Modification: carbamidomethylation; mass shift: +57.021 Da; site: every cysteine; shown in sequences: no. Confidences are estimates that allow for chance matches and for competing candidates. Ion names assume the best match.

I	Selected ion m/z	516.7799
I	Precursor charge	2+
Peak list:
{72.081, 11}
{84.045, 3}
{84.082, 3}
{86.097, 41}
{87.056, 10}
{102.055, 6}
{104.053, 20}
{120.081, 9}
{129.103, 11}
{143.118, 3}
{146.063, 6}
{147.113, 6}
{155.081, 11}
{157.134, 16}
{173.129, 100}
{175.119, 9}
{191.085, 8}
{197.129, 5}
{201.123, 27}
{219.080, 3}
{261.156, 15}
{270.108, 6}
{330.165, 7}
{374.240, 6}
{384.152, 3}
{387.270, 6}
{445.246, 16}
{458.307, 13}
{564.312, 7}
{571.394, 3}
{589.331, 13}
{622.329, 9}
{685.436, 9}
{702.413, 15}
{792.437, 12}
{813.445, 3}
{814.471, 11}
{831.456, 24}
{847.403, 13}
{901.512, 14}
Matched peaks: {"imm L/I": 86.097, "imm M": 104.053, "y8": 901.512, "y4": 458.307, "imm V": 72.081, "y7": 814.471, "imm N": 87.056, "y6": 685.436, "y1": 175.119, "a2": 191.085, "y3": 387.270, "imm E": 102.055, "imm E-H2O": 84.045, "b2": 219.080, "y5": 571.394}
Leading candidate: MSENLAIVR, confident
Calculated mass: 1031.5434 Da
Mass error: +1.8 ppm
Cleavages seen: 7 of 8
Order not shown by the fragments: I7-V8

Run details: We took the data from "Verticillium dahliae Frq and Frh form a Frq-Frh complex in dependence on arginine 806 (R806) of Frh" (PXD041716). Organism of origin: Verticillium dahliae JR2. The sample: strain: JR2; material: mycelium; medium: simulated xylem medium; time: 2 days; extract: GFP pull-down eluate. Enzyme: trypsin. Source instrument: Q Exactive HF. Where isotope peaks gave a fragment's charge, it was converted to its singly charged m/z.